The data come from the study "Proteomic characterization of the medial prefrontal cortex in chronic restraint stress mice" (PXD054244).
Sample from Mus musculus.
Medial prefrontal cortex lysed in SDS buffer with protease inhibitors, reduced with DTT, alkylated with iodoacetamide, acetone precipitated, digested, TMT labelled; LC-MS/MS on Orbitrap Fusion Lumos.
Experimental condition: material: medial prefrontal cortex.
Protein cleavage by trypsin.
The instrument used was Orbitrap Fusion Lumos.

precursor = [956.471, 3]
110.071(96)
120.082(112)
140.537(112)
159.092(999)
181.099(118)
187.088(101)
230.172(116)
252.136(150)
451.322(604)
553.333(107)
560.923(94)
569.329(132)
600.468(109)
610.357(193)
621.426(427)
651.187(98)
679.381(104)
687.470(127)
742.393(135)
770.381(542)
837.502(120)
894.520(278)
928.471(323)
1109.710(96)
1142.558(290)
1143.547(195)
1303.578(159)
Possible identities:
- [TMTpro]-FTGC[Carbamidomethyl]WWC[Carbamidomethyl]PTASWEGSEGLK[TMTpro]: good
Molecular formula: C118[13C]14H189N27[15N]4O36S2; Cleavages seen: 8 of 18; Protein: Dipeptidyl peptidase 9 (Dpp9, Q8BVG4); Protein positions: 252-270; Taxon: Mus musculus; Order not fixed by the main ion series: F1-T2, C7-E13, S15-E16, G17-L18
Peak labels:
159.092,immonium W
451.322,y1
770.381,b4
621.426,y3
1142.558,b6
894.520,y6
610.357,b3
742.393,a4
837.502,y5
120.082,immonium F
553.333,b2